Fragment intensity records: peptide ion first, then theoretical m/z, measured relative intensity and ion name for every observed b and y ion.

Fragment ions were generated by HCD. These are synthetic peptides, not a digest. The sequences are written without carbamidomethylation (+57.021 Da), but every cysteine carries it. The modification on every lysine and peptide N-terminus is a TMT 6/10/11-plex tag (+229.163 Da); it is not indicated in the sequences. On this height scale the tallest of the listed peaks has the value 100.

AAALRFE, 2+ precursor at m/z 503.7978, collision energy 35
productMz: 148.060 | abundance: 11 | id: y1
productMz: 295.129 | abundance: 33 | id: y2
productMz: 301.207 | abundance: 22 | id: b1
productMz: 356.737 | abundance: 100 | id: b5++
productMz: 372.244 | abundance: 22 | id: b2
productMz: 430.271 | abundance: 11 | id: b6++
productMz: 443.282 | abundance: 67 | id: b3
productMz: 556.366 | abundance: 33 | id: b4
productMz: 706.388 | abundance: 22 | id: y6

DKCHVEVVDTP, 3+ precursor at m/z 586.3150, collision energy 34
productMz: 116.071 | abundance: 84 | id: y1
productMz: 217.118 | abundance: 17 | id: y2
productMz: 345.197 | abundance: 8 | id: b1
productMz: 351.731 | abundance: 1 | id: b2++
productMz: 431.746 | abundance: 5 | id: b3++
productMz: 500.276 | abundance: 64 | id: b4++
productMz: 549.810 | abundance: 33 | id: b5++
productMz: 614.331 | abundance: 100 | id: b6++
productMz: 663.866 | abundance: 46 | id: b7++
productMz: 713.400 | abundance: 14 | id: b8++
productMz: 770.913 | abundance: 40 | id: b9++
productMz: 821.437 | abundance: 2 | id: b10++

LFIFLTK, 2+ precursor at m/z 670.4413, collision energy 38
productMz: 343.254 | abundance: 100 | id: b1
productMz: 376.276 | abundance: 47 | id: y1
productMz: 477.323 | abundance: 56 | id: y2
productMz: 490.323 | abundance: 96 | id: b2
productMz: 590.407 | abundance: 47 | id: y3
productMz: 603.407 | abundance: 62 | id: b3
productMz: 737.476 | abundance: 65 | id: y4
productMz: 750.475 | abundance: 47 | id: b4
productMz: 850.560 | abundance: 29 | id: y5
productMz: 863.559 | abundance: 25 | id: b5
productMz: 964.607 | abundance: 7 | id: b6
productMz: 997.628 | abundance: 41 | id: y6

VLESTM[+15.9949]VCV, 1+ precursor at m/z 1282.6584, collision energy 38
productMz: 278.117 | abundance: 9 | id: y2
productMz: 329.239 | abundance: 100 | id: b1
productMz: 377.185 | abundance: 1 | id: y3
productMz: 442.323 | abundance: 58 | id: b2
productMz: 571.365 | abundance: 82 | id: b3
productMz: 658.397 | abundance: 46 | id: b4
productMz: 759.445 | abundance: 49 | id: b5
productMz: 906.480 | abundance: 7 | id: b6
productMz: 1005.549 | abundance: 2 | id: b7

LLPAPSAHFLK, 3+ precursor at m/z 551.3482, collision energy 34
productMz: 343.254 | abundance: 16 | id: b1
productMz: 376.276 | abundance: 44 | id: y1
productMz: 387.247 | abundance: 55 | id: y4++
productMz: 422.766 | abundance: 7 | id: y5++
productMz: 456.338 | abundance: 46 | id: b2
productMz: 466.282 | abundance: 2 | id: y6++
productMz: 489.360 | abundance: 94 | id: y2
productMz: 508.808 | abundance: 49 | id: b8++
productMz: 514.808 | abundance: 24 | id: y7++
productMz: 550.327 | abundance: 2 | id: y8++
productMz: 553.391 | abundance: 3 | id: b3
productMz: 582.342 | abundance: 19 | id: b9++
productMz: 598.853 | abundance: 13 | id: y9++
productMz: 624.428 | abundance: 62 | id: b4
productMz: 636.428 | abundance: 100 | id: y3
productMz: 638.884 | abundance: 5 | id: b10++
productMz: 655.395 | abundance: 5 | id: y10++
productMz: 773.487 | abundance: 18 | id: y4
productMz: 808.513 | abundance: 15 | id: b6
productMz: 844.524 | abundance: 3 | id: y5
productMz: 879.550 | abundance: 60 | id: b7
productMz: 931.556 | abundance: 4 | id: y6
productMz: 1016.609 | abundance: 1 | id: b8
productMz: 1028.609 | abundance: 4 | id: y7
productMz: 1196.699 | abundance: 1 | id: y9

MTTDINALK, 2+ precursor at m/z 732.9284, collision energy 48
productMz: 361.211 | abundance: 50 | id: b1
productMz: 376.276 | abundance: 46 | id: y1
productMz: 462.258 | abundance: 20 | id: b2
productMz: 489.360 | abundance: 19 | id: y2
productMz: 560.397 | abundance: 13 | id: y3
productMz: 563.306 | abundance: 8 | id: b3
productMz: 674.440 | abundance: 9 | id: y4
productMz: 678.333 | abundance: 100 | id: b4
productMz: 787.524 | abundance: 5 | id: y5
productMz: 791.417 | abundance: 13 | id: b5
productMz: 905.460 | abundance: 26 | id: b6
productMz: 976.497 | abundance: 6 | id: b7

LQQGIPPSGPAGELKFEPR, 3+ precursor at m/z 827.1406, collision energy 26
productMz: 175.119 | abundance: 2 | id: y1
productMz: 272.172 | abundance: 74 | id: y2
productMz: 343.254 | abundance: 10 | id: b1
productMz: 401.214 | abundance: 2 | id: y3
productMz: 471.313 | abundance: 6 | id: b2
productMz: 509.816 | abundance: 8 | id: y6++
productMz: 548.283 | abundance: 2 | id: y4
productMz: 599.371 | abundance: 8 | id: b3
productMz: 602.848 | abundance: 3 | id: y8++
productMz: 656.393 | abundance: 10 | id: b4
productMz: 686.893 | abundance: 6 | id: y10++
productMz: 715.404 | abundance: 8 | id: y11++
productMz: 769.477 | abundance: 74 | id: b5
productMz: 807.446 | abundance: 6 | id: y13++
productMz: 855.972 | abundance: 100 | id: y14++
productMz: 941.025 | abundance: 6 | id: y16++
productMz: 966.570 | abundance: 3 | id: b15++
productMz: 1005.055 | abundance: 4 | id: y17++
productMz: 1069.084 | abundance: 6 | id: y18++
productMz: 1104.625 | abundance: 33 | id: b17++

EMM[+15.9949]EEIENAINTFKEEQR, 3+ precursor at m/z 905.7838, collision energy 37
productMz: 175.119 | abundance: 73 | id: y1
productMz: 303.178 | abundance: 100 | id: y2
productMz: 359.213 | abundance: 73 | id: b1
productMz: 432.220 | abundance: 36 | id: y3
productMz: 490.253 | abundance: 36 | id: b2
productMz: 561.263 | abundance: 27 | id: y4
productMz: 583.822 | abundance: 18 | id: y7++
productMz: 637.289 | abundance: 9 | id: b3
productMz: 640.843 | abundance: 27 | id: y8++
productMz: 697.385 | abundance: 27 | id: y9++
productMz: 732.904 | abundance: 18 | id: y10++
productMz: 766.331 | abundance: 27 | id: b4
productMz: 789.925 | abundance: 55 | id: y11++
productMz: 854.447 | abundance: 45 | id: y12++
productMz: 895.374 | abundance: 55 | id: b5
productMz: 910.989 | abundance: 45 | id: y13++
productMz: 918.521 | abundance: 18 | id: y5
productMz: 975.510 | abundance: 27 | id: y14++
productMz: 1008.458 | abundance: 27 | id: b6
productMz: 1040.031 | abundance: 27 | id: y15++
productMz: 1065.589 | abundance: 36 | id: y6
productMz: 1137.500 | abundance: 18 | id: b7
productMz: 1166.637 | abundance: 27 | id: y7
productMz: 1280.680 | abundance: 91 | id: y8
productMz: 1322.581 | abundance: 18 | id: b9
productMz: 1393.764 | abundance: 27 | id: y9
productMz: 1464.801 | abundance: 18 | id: y10
productMz: 1707.886 | abundance: 18 | id: y12

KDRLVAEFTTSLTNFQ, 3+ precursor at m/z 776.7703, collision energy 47
productMz: 147.076 | abundance: 80 | id: y1
productMz: 294.145 | abundance: 20 | id: y2
productMz: 294.218 | abundance: 3 | id: b1++
productMz: 351.731 | abundance: 10 | id: b2++
productMz: 429.782 | abundance: 15 | id: b3++
productMz: 535.858 | abundance: 10 | id: b5++
productMz: 571.377 | abundance: 12 | id: b6++
productMz: 587.428 | abundance: 9 | id: b1
productMz: 635.898 | abundance: 100 | id: b7++
productMz: 702.455 | abundance: 23 | id: b2
productMz: 709.432 | abundance: 34 | id: b8++
productMz: 759.956 | abundance: 16 | id: b9++
productMz: 810.480 | abundance: 8 | id: b10++
productMz: 853.996 | abundance: 8 | id: b11++
productMz: 1270.788 | abundance: 7 | id: b7

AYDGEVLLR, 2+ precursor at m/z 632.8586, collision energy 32
productMz: 175.119 | abundance: 69 | id: y1
productMz: 288.203 | abundance: 5 | id: y2
productMz: 301.207 | abundance: 21 | id: b1
productMz: 401.287 | abundance: 5 | id: y3
productMz: 464.271 | abundance: 8 | id: b2
productMz: 500.355 | abundance: 32 | id: y4
productMz: 579.298 | abundance: 77 | id: b3
productMz: 636.319 | abundance: 9 | id: b4
productMz: 686.420 | abundance: 100 | id: y6
productMz: 765.362 | abundance: 75 | id: b5
productMz: 801.446 | abundance: 11 | id: y7
productMz: 864.430 | abundance: 63 | id: b6
productMz: 964.510 | abundance: 33 | id: y8
productMz: 977.514 | abundance: 55 | id: b7
productMz: 1090.598 | abundance: 31 | id: b8

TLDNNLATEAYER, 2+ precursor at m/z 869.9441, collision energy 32
productMz: 175.119 | abundance: 64 | id: y1
productMz: 331.218 | abundance: 43 | id: b1
productMz: 444.302 | abundance: 21 | id: b2
productMz: 467.225 | abundance: 7 | id: y3
productMz: 538.262 | abundance: 57 | id: y4
productMz: 559.329 | abundance: 100 | id: b3
productMz: 667.305 | abundance: 7 | id: y5
productMz: 673.372 | abundance: 14 | id: b4
productMz: 768.352 | abundance: 14 | id: y6
productMz: 787.415 | abundance: 43 | id: b5
productMz: 839.389 | abundance: 29 | id: y7
productMz: 900.499 | abundance: 29 | id: b6
productMz: 952.473 | abundance: 14 | id: y8
productMz: 971.536 | abundance: 29 | id: b7
productMz: 1066.516 | abundance: 14 | id: y9
productMz: 1072.584 | abundance: 14 | id: b8
productMz: 1180.559 | abundance: 79 | id: y10
productMz: 1201.626 | abundance: 21 | id: b9
productMz: 1272.663 | abundance: 14 | id: b10
productMz: 1295.586 | abundance: 29 | id: y11
productMz: 1408.670 | abundance: 29 | id: y12
productMz: 1564.769 | abundance: 14 | id: b12

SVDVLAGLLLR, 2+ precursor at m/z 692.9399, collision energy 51
productMz: 175.119 | abundance: 48 | id: y1
productMz: 288.203 | abundance: 7 | id: y2
productMz: 317.202 | abundance: 25 | id: b1
productMz: 401.287 | abundance: 3 | id: y3
productMz: 416.271 | abundance: 9 | id: b2
productMz: 514.371 | abundance: 1 | id: y4
productMz: 531.298 | abundance: 100 | id: b3
productMz: 571.393 | abundance: 3 | id: y5
productMz: 630.366 | abundance: 54 | id: b4
productMz: 642.430 | abundance: 3 | id: y6
productMz: 743.450 | abundance: 25 | id: b5
productMz: 755.514 | abundance: 2 | id: y7
productMz: 814.487 | abundance: 11 | id: b6
productMz: 854.582 | abundance: 9 | id: y8
productMz: 871.509 | abundance: 15 | id: b7
productMz: 969.609 | abundance: 2 | id: y9